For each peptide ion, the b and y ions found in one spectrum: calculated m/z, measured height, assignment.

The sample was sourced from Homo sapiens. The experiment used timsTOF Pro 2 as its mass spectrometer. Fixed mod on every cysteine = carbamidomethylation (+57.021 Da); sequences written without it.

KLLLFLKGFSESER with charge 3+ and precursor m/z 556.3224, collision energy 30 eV
470.230 100 y(8)²⁺
520.236 64 y(4)
574.366 51 b(10)²⁺
607.268 57 y(5)
656.848 67 y(11)²⁺
713.390 68 y(12)²⁺
754.337 27 y(6)
811.358 95 y(7)
913.623 50 b(8)
939.453 8 y(8)
1052.537 23 y(9)
1312.690 17 y(11)

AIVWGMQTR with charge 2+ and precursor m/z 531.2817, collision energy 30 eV
404.225 19 y(3)
470.276 15 b(4)
527.298 15 b(5)
535.266 11 y(4)
592.287 100 y(5)
778.366 89 y(6)
786.397 7 b(7)
877.435 34 y(7)

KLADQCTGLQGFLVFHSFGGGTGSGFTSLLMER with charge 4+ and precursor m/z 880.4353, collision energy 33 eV
242.186 25 b(2)
304.162 25 y(2)
425.229 43 y(7)²⁺
428.250 15 b(4)
435.202 71 y(3)
494.250 32 b(9)²⁺
498.763 40 y(8)²⁺
527.273 18 y(9)²⁺
548.286 80 y(4)
558.279 29 b(10)²⁺
570.790 33 y(10)²⁺
599.300 12 y(11)²⁺
649.824 20 y(12)²⁺
660.324 32 b(12)²⁺
661.370 29 y(5)
678.335 28 y(13)²⁺
716.340 19 b(6)
716.866 41 b(13)²⁺
735.356 30 y(15)²⁺
748.402 67 y(6)
766.401 61 b(14)²⁺
808.891 29 y(16)²⁺
817.387 22 b(7)
849.450 100 y(7)
874.409 36 b(8)
908.464 23 b(16)²⁺
987.493 16 b(9)
994.470 34 y(19)²⁺
996.518 24 y(8)
1025.514 21 b(18)²⁺
1044.004 26 y(20)²⁺
1053.540 50 y(9)
1054.025 34 b(19)²⁺
1082.536 27 b(20)²⁺
1100.546 45 y(21)²⁺
1111.047 27 b(21)²⁺
1115.551 14 b(10)
1140.572 15 y(10)
1161.570 20 b(22)²⁺
1172.573 8 b(11)
1174.081 24 y(22)²⁺
1190.081 28 b(23)²⁺
1197.593 22 y(11)
1202.591 18 y(23)²⁺
1233.597 14 b(24)²⁺
1262.108 17 b(25)²⁺
1319.641 21 b(12)
1335.642 24 b(26)²⁺
1351.673 16 y(26)²⁺
1412.684 28 y(14)

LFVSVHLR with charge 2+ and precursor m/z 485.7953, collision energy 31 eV
425.262 31 y(3)
524.330 57 y(4)
611.362 97 y(5)
710.431 100 y(6)
857.499 51 y(7)

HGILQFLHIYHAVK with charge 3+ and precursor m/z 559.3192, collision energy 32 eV
246.181 74 y(2)
308.172 61 b(3)
348.695 64 b(6)²⁺
421.256 67 b(4)
454.277 52 y(4)
473.767 84 b(8)²⁺
530.309 77 b(9)²⁺
549.314 80 b(5)
611.840 70 b(10)²⁺
617.341 100 y(5)
680.370 73 b(11)²⁺
684.893 42 y(11)²⁺
696.383 48 b(6)
715.888 40 b(12)²⁺
730.425 83 y(6)
765.422 52 b(13)²⁺
769.946 50 y(13)²⁺
809.467 71 b(7)
867.484 32 y(7)
946.526 42 b(8)
980.568 30 y(8)
1127.636 47 y(9)
1222.673 23 b(10)
1255.695 20 y(10)

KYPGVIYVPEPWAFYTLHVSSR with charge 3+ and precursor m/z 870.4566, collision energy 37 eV
481.756 77 y(8)²⁺
545.308 42 b(5)
585.310 46 y(5)
590.809 95 y(10)²⁺
622.340 63 b(11)²⁺
658.392 66 b(6)
698.394 29 y(6)
732.375 75 y(12)²⁺
796.896 7 y(13)²⁺
799.442 38 y(7)
821.456 27 b(7)
845.423 64 y(14)²⁺
894.957 100 y(15)²⁺
920.524 74 b(8)
962.505 39 y(8)
976.489 67 y(16)²⁺
1033.031 56 y(17)²⁺
1081.559 66 b(18)²⁺
1082.565 63 y(18)²⁺
1109.574 39 y(9)
1146.619 20 b(10)
1159.602 57 y(20)²⁺
1180.611 70 y(10)

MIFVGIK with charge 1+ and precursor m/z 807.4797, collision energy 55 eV
317.218 79 y(3)
392.200 100 b(3)
416.287 71 y(4)
548.290 45 b(5)
563.355 43 y(5)
676.439 60 y(6)

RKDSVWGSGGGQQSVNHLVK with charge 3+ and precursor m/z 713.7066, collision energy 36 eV
359.265 21 y(3)
400.230 39 b(3)
487.246 40 b(9)²⁺
487.262 41 b(4)
496.324 63 y(4)
544.268 36 b(11)²⁺
583.817 64 y(11)²⁺
586.331 55 b(5)
608.297 57 b(12)²⁺
612.328 100 y(12)²⁺
709.436 39 y(6)
715.842 47 b(14)²⁺
772.410 66 b(6)
777.395 72 y(15)²⁺
796.468 35 y(7)
829.432 46 b(7)
870.445 71 y(17)²⁺
890.927 41 b(17)²⁺
916.464 33 b(8)
924.526 30 y(8)
973.485 68 b(9)
997.004 38 b(19)²⁺
1030.506 37 b(10)
1087.528 59 b(11)
1109.606 7 y(10)
1166.628 31 y(11)
1215.587 48 b(12)
1223.649 22 y(12)
1310.681 32 y(13)
1367.703 32 y(14)

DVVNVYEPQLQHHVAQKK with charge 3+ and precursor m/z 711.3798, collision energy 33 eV
314.171 55 b(3)
428.214 62 b(4)
474.303 56 y(4)
527.282 96 b(5)
573.372 47 y(5)
608.849 91 y(10)²⁺
657.375 74 y(11)²⁺
690.346 59 b(6)
710.431 67 y(6)
721.897 100 y(12)²⁺
803.428 92 y(13)²⁺
819.388 65 b(7)
847.490 28 y(7)
852.963 62 y(14)²⁺
909.984 85 y(15)²⁺
959.518 81 y(16)²⁺
975.548 71 y(8)
1088.632 72 y(9)
1216.691 62 y(10)
1313.744 8 y(11)